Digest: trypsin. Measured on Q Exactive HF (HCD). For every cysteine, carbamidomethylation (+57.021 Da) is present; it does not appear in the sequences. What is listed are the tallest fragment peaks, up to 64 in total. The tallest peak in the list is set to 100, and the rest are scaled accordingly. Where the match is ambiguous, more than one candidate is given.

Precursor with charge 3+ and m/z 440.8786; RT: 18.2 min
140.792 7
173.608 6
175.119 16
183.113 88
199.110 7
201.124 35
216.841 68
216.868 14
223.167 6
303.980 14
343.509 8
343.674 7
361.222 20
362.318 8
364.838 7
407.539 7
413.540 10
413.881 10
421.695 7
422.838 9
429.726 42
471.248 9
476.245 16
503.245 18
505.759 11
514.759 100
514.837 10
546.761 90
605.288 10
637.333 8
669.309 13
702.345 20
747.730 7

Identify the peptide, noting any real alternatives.
EVSM(+15.99)RPEDVSR
Estimated confidence: firm, 99%

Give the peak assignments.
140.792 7 n/a
173.608 6 n/a
175.119 16 y1
183.113 88 n/a
199.110 7 n/a
201.124 35 a2
216.841 68 n/a
216.868 14 n/a
223.167 6 n/a
303.980 14 n/a
343.509 8 n/a
343.674 7 n/a
361.222 20 y3
362.318 8 n/a
364.838 7 n/a
407.539 7 n/a
413.540 10 n/a
413.881 10 n/a
421.695 7 n/a
422.838 9 n/a
429.726 42 y7++
471.248 9 y8-CH4SO++
476.245 16 y4
503.245 18 y8++
505.759 11 n/a
514.759 100 y9-CH4SO++
514.837 10 n/a
546.761 90 y9++
605.288 10 y5
637.333 8 n/a
669.309 13 n/a
702.345 20 y6
747.730 7 n/a